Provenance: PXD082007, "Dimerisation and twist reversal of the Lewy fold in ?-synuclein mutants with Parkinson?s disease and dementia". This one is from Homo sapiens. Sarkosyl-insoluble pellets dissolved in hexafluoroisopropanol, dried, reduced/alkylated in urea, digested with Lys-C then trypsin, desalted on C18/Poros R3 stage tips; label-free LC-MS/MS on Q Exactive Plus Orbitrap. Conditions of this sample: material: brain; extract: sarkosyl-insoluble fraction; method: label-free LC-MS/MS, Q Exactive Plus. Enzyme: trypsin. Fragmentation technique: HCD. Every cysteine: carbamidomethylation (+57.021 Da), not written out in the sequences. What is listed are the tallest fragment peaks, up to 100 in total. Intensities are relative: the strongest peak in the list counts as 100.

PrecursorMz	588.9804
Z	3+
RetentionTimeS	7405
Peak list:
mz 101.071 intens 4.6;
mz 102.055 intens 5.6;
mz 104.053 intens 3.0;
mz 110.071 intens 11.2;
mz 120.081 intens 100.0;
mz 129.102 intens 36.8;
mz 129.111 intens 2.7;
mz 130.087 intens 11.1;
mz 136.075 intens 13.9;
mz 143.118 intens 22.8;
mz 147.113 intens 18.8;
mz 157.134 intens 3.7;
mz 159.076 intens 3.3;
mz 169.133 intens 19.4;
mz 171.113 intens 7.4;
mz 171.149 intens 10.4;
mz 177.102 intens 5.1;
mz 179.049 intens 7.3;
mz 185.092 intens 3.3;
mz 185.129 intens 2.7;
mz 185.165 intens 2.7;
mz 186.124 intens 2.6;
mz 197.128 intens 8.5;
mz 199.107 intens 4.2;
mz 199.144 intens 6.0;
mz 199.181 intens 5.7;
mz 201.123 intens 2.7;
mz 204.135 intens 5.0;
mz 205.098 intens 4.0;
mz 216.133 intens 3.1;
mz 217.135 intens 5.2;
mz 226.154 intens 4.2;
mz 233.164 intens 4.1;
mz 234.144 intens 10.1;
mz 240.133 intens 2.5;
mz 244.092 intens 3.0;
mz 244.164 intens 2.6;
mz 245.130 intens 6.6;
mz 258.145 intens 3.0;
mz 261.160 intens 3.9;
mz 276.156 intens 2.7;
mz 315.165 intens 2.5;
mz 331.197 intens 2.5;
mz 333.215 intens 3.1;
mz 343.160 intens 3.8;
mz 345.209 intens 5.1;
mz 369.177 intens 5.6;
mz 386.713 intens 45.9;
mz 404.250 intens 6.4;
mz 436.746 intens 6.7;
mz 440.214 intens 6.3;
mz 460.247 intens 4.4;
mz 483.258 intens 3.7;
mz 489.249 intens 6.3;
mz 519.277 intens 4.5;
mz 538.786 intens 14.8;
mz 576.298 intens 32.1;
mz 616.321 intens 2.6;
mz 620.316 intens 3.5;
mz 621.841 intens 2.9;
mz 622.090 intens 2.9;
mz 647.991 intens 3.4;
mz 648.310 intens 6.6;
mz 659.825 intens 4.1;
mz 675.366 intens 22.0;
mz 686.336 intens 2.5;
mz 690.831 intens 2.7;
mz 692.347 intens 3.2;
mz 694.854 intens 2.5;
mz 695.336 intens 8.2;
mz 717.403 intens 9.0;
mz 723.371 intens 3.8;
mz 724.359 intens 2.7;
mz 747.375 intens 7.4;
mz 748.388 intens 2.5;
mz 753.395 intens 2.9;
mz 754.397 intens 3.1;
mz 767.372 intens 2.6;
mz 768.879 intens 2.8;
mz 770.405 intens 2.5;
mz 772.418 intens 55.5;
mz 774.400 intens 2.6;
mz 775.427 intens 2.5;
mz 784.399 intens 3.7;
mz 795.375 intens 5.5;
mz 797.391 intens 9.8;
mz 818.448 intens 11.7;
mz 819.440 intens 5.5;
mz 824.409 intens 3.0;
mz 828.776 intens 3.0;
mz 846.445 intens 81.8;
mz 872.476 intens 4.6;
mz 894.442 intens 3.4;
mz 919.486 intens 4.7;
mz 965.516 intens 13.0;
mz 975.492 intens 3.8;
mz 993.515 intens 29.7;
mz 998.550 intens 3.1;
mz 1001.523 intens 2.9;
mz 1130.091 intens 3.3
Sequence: VVARGSFEFPVGDAVSK, probability 99%
Mass error: -0.7 ppm
Backbone bonds with an ion: 11 of 16
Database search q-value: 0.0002
Residues whose order the peaks leave open: A3-F7
Annotation:
120.081	immonium F
846.445	b8
772.418	y8
386.713	y8 2+
129.102	y1-H2O
576.298	y6
993.515	b9
143.118	int. VA-CO
675.366	y7
169.133	int. PV-CO
147.113	y1
965.516	a9
818.448	a8
130.087	y1-NH3
171.149	a2
234.144	y2
717.403	b7
197.128	int. PV
171.113	int. VA
245.130	int. FP
404.250	y4
440.214	int. PVGDA
199.144	b2
102.055	immonium E
369.177	int. PVGD
217.135	int. FP-CO
919.486	y9
519.277	y5
460.247	y9 2+
343.160	int. VGDA
333.215	y3
216.133	y2-H2O
258.145	int. AVS
244.092	int. GDA
240.133	int. AVS-H2O